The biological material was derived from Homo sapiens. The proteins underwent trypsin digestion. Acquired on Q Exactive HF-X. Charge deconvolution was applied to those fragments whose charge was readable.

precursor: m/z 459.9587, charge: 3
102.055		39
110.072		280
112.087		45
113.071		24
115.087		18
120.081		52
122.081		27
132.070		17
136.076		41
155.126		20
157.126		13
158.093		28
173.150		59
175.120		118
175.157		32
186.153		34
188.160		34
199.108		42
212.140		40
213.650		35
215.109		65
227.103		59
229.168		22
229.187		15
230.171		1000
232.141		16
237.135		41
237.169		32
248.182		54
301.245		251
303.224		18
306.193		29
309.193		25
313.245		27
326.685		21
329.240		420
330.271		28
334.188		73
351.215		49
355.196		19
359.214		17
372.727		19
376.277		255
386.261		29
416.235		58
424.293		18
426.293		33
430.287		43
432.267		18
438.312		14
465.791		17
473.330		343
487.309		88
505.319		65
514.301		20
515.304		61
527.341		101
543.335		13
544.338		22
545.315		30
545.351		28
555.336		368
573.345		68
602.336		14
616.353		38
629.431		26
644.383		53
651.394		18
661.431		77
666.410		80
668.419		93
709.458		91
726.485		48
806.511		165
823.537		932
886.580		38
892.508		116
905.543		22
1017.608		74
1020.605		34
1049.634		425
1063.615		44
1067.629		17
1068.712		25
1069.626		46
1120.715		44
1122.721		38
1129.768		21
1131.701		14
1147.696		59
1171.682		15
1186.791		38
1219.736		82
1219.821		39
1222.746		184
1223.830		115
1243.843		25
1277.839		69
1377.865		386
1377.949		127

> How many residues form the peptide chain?
Length: 8 residues.

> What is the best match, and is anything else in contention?
[TMT6plex]-VPEPPRPK[TMT6plex]
Reliability: very high, 99%

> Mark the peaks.
376.28 = y1 +K[TMT6plex]; 473.33 = y2 +P; 237.17 = y2++; 629.43 = y3 +R; 726.49 = y4 +P; 823.54 = y5 +P; 1049.63 = y7 +PE; 329.24 = b1 +[TMT6plex]-V; 426.29 = b2 +P; 555.34 = b3 +E; 905.54 = b6 +PPR; 709.46 = y4-NH3; 806.51 = y5-NH3; 301.25 = a1; 527.34 = a3; 1377.87 = p; 199.11 = int. PE-CO; 227.10 = int. PE; 351.22 = int. PPR; 102.06 = immonium E; 112.09 = immonium R-NH3; 230.17 = tag ion

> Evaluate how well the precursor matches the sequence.
The theoretical value, m/z 459.9588, yields a relative error of -0.2 ppm.